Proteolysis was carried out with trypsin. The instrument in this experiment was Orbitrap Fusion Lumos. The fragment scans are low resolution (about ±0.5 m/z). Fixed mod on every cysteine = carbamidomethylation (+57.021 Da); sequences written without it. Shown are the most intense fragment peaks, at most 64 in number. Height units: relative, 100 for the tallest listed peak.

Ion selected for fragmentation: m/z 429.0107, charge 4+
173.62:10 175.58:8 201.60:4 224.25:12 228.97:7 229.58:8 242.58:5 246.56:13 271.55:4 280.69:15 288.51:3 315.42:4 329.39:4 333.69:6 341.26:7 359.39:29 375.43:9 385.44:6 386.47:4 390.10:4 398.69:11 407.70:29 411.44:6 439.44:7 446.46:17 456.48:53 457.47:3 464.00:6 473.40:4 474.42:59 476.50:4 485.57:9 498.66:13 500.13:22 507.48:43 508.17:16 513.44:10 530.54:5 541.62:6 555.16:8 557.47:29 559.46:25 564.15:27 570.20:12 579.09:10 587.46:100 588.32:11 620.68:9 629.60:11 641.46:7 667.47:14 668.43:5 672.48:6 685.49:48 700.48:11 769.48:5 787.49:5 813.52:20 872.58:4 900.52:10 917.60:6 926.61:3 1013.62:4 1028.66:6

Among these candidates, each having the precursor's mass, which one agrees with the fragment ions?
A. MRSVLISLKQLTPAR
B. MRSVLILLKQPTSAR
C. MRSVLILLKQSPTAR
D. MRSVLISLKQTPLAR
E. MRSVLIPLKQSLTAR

D, MRSVLISLKQTPLAR. Matched b and y fragment ions: 27 for A, 20 for B, 22 for C, 30 for D and 16 for E.

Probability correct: 99%
Peaks accounted for: y3 at 359.39, b3 at 375.43, b7-H2O²⁺ at 385.44, y7²⁺ at 407.70, y4-NH3 at 439.44, y4 at 456.48, y4 13C at 457.47, y8²⁺ at 464.00, b4 at 474.42, y9-H2O²⁺ at 498.66, y9²⁺ at 507.48, y10-H2O²⁺ at 555.16, y5 at 557.47, a5 at 559.46, y10²⁺ at 564.15, b10-H2O²⁺ at 570.20, b10²⁺ at 579.09, b5 at 587.46, b5 13C at 588.32, y11²⁺ or b11-H2O²⁺ at 620.68, b11²⁺ at 629.60, y6-H2O at 667.47, y6-H2O 13C at 668.43, y6 at 685.49, b6 at 700.48, b7 at 787.49, y7 at 813.52, b8 at 900.52, y8 at 926.61, y9 at 1013.62, b9 at 1028.66